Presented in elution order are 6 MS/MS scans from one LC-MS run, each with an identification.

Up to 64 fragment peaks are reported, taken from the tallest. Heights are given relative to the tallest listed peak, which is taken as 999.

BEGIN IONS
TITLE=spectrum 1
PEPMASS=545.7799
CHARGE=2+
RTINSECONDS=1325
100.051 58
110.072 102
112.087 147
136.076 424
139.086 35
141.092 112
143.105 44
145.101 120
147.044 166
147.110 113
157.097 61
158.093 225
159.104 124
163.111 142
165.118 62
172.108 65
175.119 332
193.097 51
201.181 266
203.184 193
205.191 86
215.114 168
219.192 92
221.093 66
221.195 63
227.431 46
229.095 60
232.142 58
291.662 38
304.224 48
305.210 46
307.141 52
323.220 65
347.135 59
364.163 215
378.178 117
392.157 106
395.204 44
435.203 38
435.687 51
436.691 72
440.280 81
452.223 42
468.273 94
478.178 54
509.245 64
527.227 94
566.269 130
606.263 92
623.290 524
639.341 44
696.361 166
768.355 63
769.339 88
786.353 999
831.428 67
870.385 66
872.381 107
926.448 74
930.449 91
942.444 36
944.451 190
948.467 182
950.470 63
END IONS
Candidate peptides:
#1 [+304.2054]-YGGGGYGR, 99%
Precursor error: -5.3 ppm
Protein: Serine/arginine-rich splicing factor 2 (SRSF2, A0A452EXY9)
Protein's organism: Capra hircus
Measured neutral mass: 1089.545 Da
What each peak is:
  112.087 R-NH3 immonium
  136.076 Y immonium
  158.093 y1-NH3
  175.119 y1
  215.114 y2-NH3
  229.095 int. GGGG
  232.142 y2
  305.210 whole tag
  378.178 y3-NH3
  395.204 y3
  435.203 y4-NH3
  440.280 a1
  452.223 y4
  468.273 b1
  509.245 y5
  566.269 y6
  606.263 y7-NH3
  623.290 y7
  639.341 b4
  696.361 b5

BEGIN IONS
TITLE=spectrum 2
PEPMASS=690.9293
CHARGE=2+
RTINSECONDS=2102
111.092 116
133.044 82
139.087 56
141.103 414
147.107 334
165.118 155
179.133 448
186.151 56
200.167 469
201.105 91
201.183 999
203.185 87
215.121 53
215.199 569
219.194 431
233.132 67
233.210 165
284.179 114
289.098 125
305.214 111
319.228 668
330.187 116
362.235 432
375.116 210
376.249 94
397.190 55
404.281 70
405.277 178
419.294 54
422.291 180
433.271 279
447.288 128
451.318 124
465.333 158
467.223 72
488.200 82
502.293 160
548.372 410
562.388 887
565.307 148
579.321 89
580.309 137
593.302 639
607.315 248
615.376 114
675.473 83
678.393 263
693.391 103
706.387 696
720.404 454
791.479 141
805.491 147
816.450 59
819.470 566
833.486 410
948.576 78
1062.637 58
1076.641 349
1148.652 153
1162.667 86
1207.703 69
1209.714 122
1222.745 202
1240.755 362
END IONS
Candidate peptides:
#1 [+304.2054]-AAC[+57.0215]LLPK[+304.2054], 90%
Precursor error: +1.5 ppm
Protein: Albumin (ALB, P02768)
Protein's organism: Homo sapiens
Measured neutral mass: 1379.844 Da
What each peak is:
  133.044 C(cam) immonium
  305.214 whole tag
  376.249 b1
  419.294 a2
  447.288 b2
  451.318 y1
  548.372 y2
  579.321 a3
  607.315 b3
  720.404 b4
  805.491 a5
  833.486 b5

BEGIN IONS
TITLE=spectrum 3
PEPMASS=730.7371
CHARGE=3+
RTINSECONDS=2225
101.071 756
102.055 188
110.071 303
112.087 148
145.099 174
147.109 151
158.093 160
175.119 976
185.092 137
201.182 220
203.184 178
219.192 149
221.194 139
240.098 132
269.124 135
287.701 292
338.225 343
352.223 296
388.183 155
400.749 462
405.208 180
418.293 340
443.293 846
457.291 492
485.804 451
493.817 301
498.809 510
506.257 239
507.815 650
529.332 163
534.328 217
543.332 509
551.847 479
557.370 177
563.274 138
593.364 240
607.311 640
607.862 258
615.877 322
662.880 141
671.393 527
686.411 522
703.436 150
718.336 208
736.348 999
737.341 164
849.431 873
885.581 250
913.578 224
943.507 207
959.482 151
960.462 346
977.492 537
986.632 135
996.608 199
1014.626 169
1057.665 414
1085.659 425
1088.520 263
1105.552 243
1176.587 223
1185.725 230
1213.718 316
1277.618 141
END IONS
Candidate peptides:
#1 [+304.2054]-IREPLTAQQLETTTER, 99%
Precursor error: -2.9 ppm
Measured neutral mass: 2189.189 Da
What each peak is:
  101.071 Q immonium
  102.055 E immonium
  112.087 R-NH3 immonium
  158.093 y1-NH3
  175.119 y1
  287.701 b2^2+
  352.223 b3^2+
  388.183 y3-NH3
  400.749 b4^2+
  405.208 y3
  418.293 b1
  457.291 b5^2+
  498.809 b6-H2O^2+
  506.257 y4
  507.815 b6^2+
  534.328 b7-H2O^2+
  543.332 b7^2+
  557.370 b2-NH3
  607.311 y5
  662.880 b9-NH3^2+
  671.393 b9^2+
  686.411 b3-NH3
  703.436 b3
  718.336 y6-H2O
  736.348 y6
  849.431 y7
  885.581 a5
  913.578 b5
  959.482 y8-H2O
  960.462 y8-NH3
  977.492 y8
  986.632 a6
  996.608 b6-H2O
  1014.626 b6
  1057.665 a7
  1085.659 b7
  1088.520 y9-NH3
  1105.552 y9
  1176.587 y10
  1185.725 a8
  1213.718 b8
  1277.618 y11

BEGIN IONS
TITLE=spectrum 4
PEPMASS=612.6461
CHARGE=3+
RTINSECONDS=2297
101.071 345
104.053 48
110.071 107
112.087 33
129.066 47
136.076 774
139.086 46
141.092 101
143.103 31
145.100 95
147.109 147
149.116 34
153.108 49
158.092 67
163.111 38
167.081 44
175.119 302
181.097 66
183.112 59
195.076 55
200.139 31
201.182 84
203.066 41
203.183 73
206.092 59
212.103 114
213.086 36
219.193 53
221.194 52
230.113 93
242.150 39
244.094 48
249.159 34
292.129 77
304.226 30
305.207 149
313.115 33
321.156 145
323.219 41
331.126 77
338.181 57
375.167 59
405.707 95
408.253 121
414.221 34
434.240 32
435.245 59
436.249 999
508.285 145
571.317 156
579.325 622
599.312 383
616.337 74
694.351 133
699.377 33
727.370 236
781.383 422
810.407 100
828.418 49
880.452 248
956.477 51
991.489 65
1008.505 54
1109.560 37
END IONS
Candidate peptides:
#1 [+304.2054]-MYQTQVSDAGLYR, 99%
Precursor error: -1.4 ppm
Measured neutral mass: 1834.916 Da
What each peak is:
  101.071 Q immonium
  104.053 M immonium
  112.087 R-NH3 immonium
  129.066 int. AG
  136.076 Y immonium
  158.092 y1-NH3
  175.119 y1
  203.066 int. SD
  212.103 int. QT-H2O
  230.113 int. QT
  242.150 int. AGL
  244.094 int. DAG
  292.129 int. YQ
  321.156 y2-NH3
  331.126 int. SDAG
  338.181 y2
  408.253 a1
  434.240 y3-NH3
  436.249 b1
  508.285 y4
  571.317 a2
  579.325 y5
  599.312 b2
  694.351 y6
  699.377 a3
  727.370 b3
  781.383 y7
  810.407 b4-H2O
  828.418 b4
  880.452 y8
  956.477 b5
  991.489 y9-NH3
  1008.505 y9
  1109.560 y10

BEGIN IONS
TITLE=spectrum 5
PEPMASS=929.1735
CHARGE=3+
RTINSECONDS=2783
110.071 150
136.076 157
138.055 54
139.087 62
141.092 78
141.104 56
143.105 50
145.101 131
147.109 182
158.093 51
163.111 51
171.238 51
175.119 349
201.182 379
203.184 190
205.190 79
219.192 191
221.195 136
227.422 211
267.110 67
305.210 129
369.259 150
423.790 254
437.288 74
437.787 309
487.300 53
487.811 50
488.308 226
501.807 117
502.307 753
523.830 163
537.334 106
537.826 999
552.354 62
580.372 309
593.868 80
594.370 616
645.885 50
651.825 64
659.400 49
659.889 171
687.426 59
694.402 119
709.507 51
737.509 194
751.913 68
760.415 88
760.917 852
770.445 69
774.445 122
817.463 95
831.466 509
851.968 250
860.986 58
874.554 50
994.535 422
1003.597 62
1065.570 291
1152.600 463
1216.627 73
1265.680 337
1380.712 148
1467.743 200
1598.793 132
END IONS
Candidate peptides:
#1 [+304.2054]-K[+304.2054]HEALMSDLSAYGSSIQALR, 99%
Precursor error: -2.4 ppm
Measured neutral mass: 2784.499 Da
What each peak is:
  110.071 H immonium
  136.076 Y immonium
  158.093 y1-NH3
  175.119 y1
  267.110 int. HE
  305.210 whole tag
  369.259 b1^2+
  437.787 b2^2+
  487.300 y4
  502.307 b3^2+
  537.826 b4^2+
  594.370 b5^2+
  659.889 b6^2+
  687.426 y6
  694.402 b7-H2O^2+
  709.507 a1
  737.509 b1
  751.913 b8-H2O^2+
  760.917 b8^2+
  774.445 y7
  817.463 b9^2+
  831.466 y8
  851.968 b10-H2O^2+
  860.986 b10^2+
  994.535 y9
  1003.597 b3
  1065.570 y10
  1152.600 y11
  1265.680 y12
  1380.712 y13
  1467.743 y14
  1598.793 y15

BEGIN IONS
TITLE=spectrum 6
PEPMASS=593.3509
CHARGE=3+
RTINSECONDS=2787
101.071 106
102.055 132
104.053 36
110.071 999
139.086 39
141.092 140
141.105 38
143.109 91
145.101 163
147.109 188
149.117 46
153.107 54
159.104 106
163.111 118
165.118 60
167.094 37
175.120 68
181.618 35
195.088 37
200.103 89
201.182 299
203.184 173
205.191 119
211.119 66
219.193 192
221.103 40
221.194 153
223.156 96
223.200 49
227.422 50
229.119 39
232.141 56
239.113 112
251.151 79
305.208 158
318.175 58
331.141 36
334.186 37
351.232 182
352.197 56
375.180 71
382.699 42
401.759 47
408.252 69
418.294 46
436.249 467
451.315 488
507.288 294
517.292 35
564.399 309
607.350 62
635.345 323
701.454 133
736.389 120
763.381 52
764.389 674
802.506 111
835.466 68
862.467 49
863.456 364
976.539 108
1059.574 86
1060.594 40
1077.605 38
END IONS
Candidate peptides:
#1 [+304.2054]-MAQEVLTHLK[+304.2054], 99%
Precursor error: -4.1 ppm
Measured neutral mass: 1777.031 Da
What each peak is:
  101.071 Q immonium
  102.055 E immonium
  104.053 M immonium
  110.071 H immonium
  200.103 int. AQ
  211.119 int. TH-CO
  221.103 int. TH-H2O
  223.156 int. HL-CO
  229.119 int. EV
  239.113 int. TH
  251.151 int. HL
  334.186 int. LTH-H2O
  351.232 y3^2+
  352.197 int. LTH
  401.759 y4^2+
  408.252 a1
  436.249 b1
  451.315 y1
  507.288 b2
  564.399 y2
  607.350 a3
  635.345 b3
  701.454 y3
  736.389 a4
  764.389 b4
  802.506 y4
  835.466 a5
  863.456 b5
  976.539 b6
  1059.574 b7-H2O

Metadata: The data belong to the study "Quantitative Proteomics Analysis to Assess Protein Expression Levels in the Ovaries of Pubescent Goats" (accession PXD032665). organism=Capra hircus. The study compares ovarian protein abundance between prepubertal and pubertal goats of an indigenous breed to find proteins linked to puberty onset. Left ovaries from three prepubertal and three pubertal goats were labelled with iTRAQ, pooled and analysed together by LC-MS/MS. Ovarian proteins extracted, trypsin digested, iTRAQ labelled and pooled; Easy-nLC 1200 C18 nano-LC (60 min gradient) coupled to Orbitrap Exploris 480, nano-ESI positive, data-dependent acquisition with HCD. Experimental condition: strain: Anhui white goat; material: ovary; itraq mix: prepubertal and pubertal ovaries. The digest was prepared with trypsin.